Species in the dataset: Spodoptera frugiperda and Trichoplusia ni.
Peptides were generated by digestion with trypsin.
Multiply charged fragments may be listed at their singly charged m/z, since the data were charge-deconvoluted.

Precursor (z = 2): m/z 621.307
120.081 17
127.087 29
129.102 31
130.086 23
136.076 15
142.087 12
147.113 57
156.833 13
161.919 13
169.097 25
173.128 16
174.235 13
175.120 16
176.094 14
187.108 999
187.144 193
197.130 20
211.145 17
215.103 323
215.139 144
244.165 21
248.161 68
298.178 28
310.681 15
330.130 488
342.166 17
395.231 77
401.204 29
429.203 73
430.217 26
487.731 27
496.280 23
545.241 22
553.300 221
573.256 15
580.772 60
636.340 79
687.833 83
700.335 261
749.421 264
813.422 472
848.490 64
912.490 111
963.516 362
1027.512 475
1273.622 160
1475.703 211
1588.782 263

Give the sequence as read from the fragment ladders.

The precursor at m/z 621.307, charge 2+, has a neutral mass of 1240.599 Da.

y-ion series, C-terminus onward, starting at 19.018 (water plus a proton):
y1 147.113: +128.095 = K
y2 248.161: +101.048 = T
y3 395.231: +147.070 = F
y4 496.280: +101.049 = T
y5 553.300: +57.020 = G
y6 700.335: +147.035 = M(+15.99)
y7 813.422: +113.087 = L/I
y8 912.490: +99.068 = V
y9 1027.512: +115.022 = D
Delta mass, final y ion to intact peptide (MH+): 214.09 = possibly D + V

b ions, from the N-terminus, starting at a proton (1.007):
b2 215.103: +214.096 = possibly D + V
b3 330.130: +115.027 = D
b4 429.203: +99.073 = V

These singly charged ions give only part of the sequence: [214.096]DVLM[Oxidation]GTFTK. L stands for leucine or isoleucine, which have the same mass.

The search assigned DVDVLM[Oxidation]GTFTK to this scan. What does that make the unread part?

214.096: DV, 214.095 by calculation
The peptide's calculated mass is 1240.601 Da.

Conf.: secure
Assignments: 147.11 = y1; 248.16 = y2; 395.23 = y3; 496.28 = y4; 553.30 = y5; 700.34 = y6; 813.42 = y7; 912.49 = y8; 1027.51 = y9; 215.10 = b2; 330.13 = b3; 429.20 = b4; 129.10 = y1-H2O; 130.09 = y1-NH3; 636.34 = y6-CH4SO; 749.42 = y7-CH4SO; 848.49 = y8-CH4SO; 963.52 = y9-CH4SO; 187.11 = a2; 401.20 = a4; 120.08 = immonium F